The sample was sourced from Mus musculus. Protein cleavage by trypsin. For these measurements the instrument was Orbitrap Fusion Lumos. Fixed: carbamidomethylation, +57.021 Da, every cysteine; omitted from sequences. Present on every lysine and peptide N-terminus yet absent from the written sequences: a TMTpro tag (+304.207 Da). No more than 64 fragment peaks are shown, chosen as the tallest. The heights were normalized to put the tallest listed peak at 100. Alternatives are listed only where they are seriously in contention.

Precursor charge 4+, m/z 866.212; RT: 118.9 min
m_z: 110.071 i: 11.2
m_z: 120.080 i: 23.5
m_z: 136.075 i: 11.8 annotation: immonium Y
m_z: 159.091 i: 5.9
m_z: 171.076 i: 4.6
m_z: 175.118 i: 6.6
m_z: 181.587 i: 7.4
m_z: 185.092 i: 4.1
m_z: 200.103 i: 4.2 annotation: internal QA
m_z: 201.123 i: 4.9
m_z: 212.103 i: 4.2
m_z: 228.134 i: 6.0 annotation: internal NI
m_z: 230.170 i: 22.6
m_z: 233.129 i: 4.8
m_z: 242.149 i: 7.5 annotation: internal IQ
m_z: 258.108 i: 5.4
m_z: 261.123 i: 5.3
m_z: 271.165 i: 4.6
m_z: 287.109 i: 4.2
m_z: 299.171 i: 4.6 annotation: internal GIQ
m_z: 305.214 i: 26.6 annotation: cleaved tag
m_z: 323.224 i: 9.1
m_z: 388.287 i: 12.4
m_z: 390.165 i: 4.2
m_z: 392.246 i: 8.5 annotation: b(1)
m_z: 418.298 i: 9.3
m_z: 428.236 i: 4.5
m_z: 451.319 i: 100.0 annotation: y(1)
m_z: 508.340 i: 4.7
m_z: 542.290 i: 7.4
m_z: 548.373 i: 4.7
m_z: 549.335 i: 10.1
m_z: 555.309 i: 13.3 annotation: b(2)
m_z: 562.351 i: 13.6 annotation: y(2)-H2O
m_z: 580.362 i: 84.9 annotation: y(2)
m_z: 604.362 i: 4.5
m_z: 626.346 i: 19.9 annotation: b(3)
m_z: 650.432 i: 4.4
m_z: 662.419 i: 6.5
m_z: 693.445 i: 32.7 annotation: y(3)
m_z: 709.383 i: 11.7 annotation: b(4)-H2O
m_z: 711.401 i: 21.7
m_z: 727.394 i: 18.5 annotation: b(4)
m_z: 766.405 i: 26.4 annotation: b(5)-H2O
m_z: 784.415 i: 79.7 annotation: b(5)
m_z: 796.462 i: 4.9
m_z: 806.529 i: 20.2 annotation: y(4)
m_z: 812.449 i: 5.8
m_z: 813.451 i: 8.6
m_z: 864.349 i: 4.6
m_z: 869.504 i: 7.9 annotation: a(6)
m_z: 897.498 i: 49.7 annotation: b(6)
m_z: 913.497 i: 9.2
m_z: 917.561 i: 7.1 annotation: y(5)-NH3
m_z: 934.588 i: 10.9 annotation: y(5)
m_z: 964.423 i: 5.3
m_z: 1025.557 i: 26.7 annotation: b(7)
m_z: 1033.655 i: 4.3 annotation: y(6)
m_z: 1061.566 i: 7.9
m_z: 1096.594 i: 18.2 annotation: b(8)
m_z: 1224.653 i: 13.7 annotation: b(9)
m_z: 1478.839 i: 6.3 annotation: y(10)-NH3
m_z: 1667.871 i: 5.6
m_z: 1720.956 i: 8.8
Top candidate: SYATGIQAQGGTNINDAMLM(+15.99)AVQLLEK
Confidence in the match: 0.55
Other candidates: SYATGIQAQGGTNINDAM(+15.99)LMAVQLLEK [0.40]
Source protein: Inter-alpha-trypsin inhibitor heavy chain H4 (ITIH4, Q3T052); Residues: 340-366; Protein's organism: Bos taurus